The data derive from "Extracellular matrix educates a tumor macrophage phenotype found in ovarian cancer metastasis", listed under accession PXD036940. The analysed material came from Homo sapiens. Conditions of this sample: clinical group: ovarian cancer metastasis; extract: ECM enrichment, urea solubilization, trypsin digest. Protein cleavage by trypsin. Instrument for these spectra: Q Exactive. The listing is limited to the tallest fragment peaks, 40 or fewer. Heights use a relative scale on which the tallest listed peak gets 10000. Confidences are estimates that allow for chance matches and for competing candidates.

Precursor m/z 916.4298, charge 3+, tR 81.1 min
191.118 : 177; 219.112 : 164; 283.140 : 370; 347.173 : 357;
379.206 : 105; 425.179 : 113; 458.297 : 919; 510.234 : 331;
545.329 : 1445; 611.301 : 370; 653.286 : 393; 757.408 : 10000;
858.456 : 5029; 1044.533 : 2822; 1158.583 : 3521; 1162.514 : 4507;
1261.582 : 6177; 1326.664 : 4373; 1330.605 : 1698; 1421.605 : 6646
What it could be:
1. AFQYVETHGEVC(+57.02)PANWTPDSPTIK - 0.99
Chemical formula: C123H179N31O39S; Precursor error: -0.8 ppm; Share of listed intensity explained: 96%; Cleavages seen: 12 of 23; Organism: Homo sapiens; Precursor neutral mass: 2746.268 Da; Order taken from the database: A1-F2, V5-E10, P13-A14, P18-D19, P21-K24
Fragment matches: {"a2": 191.118, "b2": 219.112, "PAN internal": 283.140, "b3": 347.173, "y7^2": 379.206, "ETHG internal": 425.179, "y4": 458.297, "b4": 510.234, "y5": 545.329, "PDSPTI internal": 611.301, "y7": 757.408, "y8": 858.456, "y9": 1044.533, "y10": 1158.583, "b10": 1162.514, "b11": 1261.582, "y12": 1326.664, "b12": 1421.605}